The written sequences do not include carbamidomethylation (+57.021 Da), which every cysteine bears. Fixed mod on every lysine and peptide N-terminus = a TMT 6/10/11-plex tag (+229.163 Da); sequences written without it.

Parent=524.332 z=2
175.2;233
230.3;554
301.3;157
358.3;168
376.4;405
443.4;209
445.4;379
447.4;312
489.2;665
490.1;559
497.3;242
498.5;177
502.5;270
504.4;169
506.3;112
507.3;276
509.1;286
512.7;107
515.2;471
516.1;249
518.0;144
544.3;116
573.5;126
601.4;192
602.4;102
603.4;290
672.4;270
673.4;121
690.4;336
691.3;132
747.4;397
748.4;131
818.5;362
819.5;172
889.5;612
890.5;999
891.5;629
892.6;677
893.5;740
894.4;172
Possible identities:
* AGSGVAK (0.99)
Modifications: only the fixed ones | Elemental formula: C40[13C]8H84N10[15N]2O13 | Theoretical neutral mass: 1046.6490 Da | Cleavages seen: 6 of 6 | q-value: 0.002 | Protein's organism: Homo sapiens | Neutral mass: 1046.649 Da | Residues whose order the peaks leave open: none
Annotation: 515.2: precursor-H2O²⁺ | 376.4: y1 | 747.4: y6 | 445.4: b3 | 690.4: y5 | 447.4: y2 | 603.4: y4 | 502.5: b4 | 672.4: b6 | 601.4: b5 | 358.3: b2 or y1-H2O | 301.3: b1 | 691.3: y5 13C | 748.4: y6 13C | 673.4: b6 13C

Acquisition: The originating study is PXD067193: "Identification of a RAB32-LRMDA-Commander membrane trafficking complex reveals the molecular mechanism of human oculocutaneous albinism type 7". Sampled organism(s): Homo sapiens. The sample: material: GFP-trap pulldown from cultured cells; treatment: GFP-trap pull-down; method: TMT 10plex, high-pH fractionated, SPS-MS3, Proteome Discoverer result file. Digested with trypsin. Fragmentation technique: CID. Expect fragment mass errors of up to 0.5 m/z.